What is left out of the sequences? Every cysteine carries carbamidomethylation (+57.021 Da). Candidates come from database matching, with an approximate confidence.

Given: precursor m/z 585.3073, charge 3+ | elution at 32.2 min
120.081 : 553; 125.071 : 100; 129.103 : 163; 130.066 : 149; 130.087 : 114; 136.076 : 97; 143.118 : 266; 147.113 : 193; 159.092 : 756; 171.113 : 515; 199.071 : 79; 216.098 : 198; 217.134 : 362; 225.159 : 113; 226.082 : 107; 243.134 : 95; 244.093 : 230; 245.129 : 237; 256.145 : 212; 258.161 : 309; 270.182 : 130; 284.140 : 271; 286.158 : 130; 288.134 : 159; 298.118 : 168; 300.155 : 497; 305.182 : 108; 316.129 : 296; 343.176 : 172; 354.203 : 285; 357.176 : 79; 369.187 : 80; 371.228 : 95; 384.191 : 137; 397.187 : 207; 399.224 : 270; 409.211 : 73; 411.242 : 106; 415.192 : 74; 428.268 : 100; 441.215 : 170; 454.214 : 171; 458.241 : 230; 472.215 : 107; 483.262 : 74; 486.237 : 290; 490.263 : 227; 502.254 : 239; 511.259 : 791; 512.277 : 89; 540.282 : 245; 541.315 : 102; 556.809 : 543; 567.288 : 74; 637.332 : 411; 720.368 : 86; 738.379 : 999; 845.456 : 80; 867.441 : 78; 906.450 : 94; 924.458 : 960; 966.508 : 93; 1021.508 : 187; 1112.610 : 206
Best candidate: NEIGLDPGIDHLYAVK, probability 0.75
Peaks accounted for:
* 129.103 = y1-H2O
* 130.087 = y1-NH3
* 136.076 = Imm-Y
* 147.113 = y1
* 216.098 = a2
* 226.082 = b2-H2O
* 244.093 = b2
* 357.176 = b3
* 556.809 = y10²⁺
* 845.456 = y7
* 1112.610 = y10

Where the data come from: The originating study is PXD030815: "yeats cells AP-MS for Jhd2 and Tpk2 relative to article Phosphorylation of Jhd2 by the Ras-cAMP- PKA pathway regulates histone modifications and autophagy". Derived from Saccharomyces cerevisiae. Sample details: material: affinity-purified protein complexes from cell lysate; medium: YPD rich medium; time: grown to OD600 1.0; extract: anti-FLAG or IgG bead affinity purification, on-bead trypsin digest. Digestion: trypsin. The peptide ions were fragmented by HCD; the mass spectrometer was Q Exactive HF.